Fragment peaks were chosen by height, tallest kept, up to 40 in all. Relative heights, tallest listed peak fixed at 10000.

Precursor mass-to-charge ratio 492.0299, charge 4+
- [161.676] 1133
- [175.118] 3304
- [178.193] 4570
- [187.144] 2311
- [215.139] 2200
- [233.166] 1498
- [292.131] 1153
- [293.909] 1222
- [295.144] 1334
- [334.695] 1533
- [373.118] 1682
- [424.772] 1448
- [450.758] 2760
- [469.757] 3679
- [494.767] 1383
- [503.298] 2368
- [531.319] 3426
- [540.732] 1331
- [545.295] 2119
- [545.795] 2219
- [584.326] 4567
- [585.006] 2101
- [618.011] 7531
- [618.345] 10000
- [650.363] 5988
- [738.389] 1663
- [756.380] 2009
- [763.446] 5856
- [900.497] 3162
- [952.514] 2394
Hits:
  LTLRPDQQLHIFNTLR (confidence 0.99)
Mods: none; Bonds covered: 8 of 15; Protein match: Phosphatidate cytidylyltransferase 2 (CDS2, O95674); Taxon: Homo sapiens; Measured neutral mass: 1964.090 Da
Marked peaks: y1 at 175.118 | a2 at 187.144 | b2 at 215.139 | y7(2+) at 450.758 | y4 at 503.298 | y14(3+) at 584.326 | y15(3+) at 618.011 | y15(3+) iso1 at 618.345 | y5 at 650.363 | y6 at 763.446 | y7 at 900.497 | b8 at 952.514

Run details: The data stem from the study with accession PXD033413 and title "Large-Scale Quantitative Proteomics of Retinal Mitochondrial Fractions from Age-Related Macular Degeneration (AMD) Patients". The sample was obtained from Homo sapiens. Enzyme: trypsin. For these measurements the instrument was Orbitrap Fusion Lumos.